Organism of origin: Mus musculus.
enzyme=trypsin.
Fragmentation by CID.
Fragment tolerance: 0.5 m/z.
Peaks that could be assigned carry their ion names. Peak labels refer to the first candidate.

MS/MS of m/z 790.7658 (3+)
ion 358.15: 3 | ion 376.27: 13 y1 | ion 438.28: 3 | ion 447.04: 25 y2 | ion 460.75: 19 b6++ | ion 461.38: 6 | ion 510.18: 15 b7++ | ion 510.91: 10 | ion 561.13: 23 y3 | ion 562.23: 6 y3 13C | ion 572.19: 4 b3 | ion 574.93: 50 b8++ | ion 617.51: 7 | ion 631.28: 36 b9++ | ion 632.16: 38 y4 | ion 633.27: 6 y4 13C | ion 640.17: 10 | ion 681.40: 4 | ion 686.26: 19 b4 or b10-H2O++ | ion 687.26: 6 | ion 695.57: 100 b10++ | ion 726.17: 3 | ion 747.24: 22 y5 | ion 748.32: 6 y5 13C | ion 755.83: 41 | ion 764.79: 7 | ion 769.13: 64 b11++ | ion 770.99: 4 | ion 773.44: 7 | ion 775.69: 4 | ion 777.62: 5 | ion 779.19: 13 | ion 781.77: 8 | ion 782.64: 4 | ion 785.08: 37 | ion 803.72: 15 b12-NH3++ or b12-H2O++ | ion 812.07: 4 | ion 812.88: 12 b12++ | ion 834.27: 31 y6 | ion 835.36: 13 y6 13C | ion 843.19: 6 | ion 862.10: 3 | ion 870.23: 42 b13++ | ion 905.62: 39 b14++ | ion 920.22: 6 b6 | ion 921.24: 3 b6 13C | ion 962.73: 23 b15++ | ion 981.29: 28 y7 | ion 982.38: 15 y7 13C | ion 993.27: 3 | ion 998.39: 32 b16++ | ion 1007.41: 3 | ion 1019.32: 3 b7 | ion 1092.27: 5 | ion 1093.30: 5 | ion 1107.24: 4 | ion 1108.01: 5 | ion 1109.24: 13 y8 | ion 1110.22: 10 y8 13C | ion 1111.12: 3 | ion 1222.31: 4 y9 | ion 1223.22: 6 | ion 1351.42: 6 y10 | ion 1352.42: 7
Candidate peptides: {"(tmt)-QLTNPHVELQFSDANAK(tmt)": "near certain"}
PTMs: a TMT 6/10/11-plex tag on the N-terminus and a TMT 6/10/11-plex tag on K17
Precursor mass error: +0.4 ppm
Backbone bonds with an ion: 12 of 16
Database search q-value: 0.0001
Stretches of unproven order: Q1-T3, N4-H6